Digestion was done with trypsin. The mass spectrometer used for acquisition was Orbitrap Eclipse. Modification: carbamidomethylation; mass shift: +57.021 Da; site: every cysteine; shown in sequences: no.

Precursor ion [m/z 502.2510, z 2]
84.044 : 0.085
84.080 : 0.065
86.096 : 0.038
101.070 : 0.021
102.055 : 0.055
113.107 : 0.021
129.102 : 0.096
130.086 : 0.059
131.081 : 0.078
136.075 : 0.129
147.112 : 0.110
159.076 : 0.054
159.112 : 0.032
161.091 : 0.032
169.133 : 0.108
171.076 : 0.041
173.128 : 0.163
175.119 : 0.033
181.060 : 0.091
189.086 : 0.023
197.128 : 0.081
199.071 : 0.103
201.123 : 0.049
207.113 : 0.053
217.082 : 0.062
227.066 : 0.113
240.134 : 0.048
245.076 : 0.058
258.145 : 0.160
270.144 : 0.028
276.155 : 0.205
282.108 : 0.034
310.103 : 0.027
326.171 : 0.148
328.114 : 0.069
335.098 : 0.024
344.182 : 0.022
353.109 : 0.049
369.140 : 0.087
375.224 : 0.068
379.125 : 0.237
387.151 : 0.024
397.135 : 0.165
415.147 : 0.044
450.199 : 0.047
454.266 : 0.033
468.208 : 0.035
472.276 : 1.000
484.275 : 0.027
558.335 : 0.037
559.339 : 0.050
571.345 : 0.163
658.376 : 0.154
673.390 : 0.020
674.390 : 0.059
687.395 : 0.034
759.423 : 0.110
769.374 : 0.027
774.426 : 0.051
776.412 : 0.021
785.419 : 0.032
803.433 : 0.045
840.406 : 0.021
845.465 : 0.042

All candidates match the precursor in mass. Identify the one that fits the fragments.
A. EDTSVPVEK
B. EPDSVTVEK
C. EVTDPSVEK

EDTSVPVEK, option A. Matched b and y ions: 8 for A, 3 for B and 3 for C.

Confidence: firm, 99%
Peak identities: 84.044 (E-H2O immonium); 84.080 (K-NH3 immonium); 102.055 (a1); 129.102 (y1-H2O); 130.086 (y1-NH3); 147.112 (y1); 161.091 (internal-TS-CO); 169.133 (internal-VP-CO); 171.076 (internal-TS-H2O); 189.086 (internal-TS); 197.128 (internal-VP); 217.082 (a2); 227.066 (b2-H2O); 245.076 (b2); 258.145 (y2-H2O); 276.155 (y2); 326.171 (internal-PVE); 328.114 (b3-H2O); 375.224 (y3); 415.147 (b4-H2O); 454.266 (y4-H2O); 472.276 (y4); 571.345 (y5); 658.376 (y6); 759.423 (y7)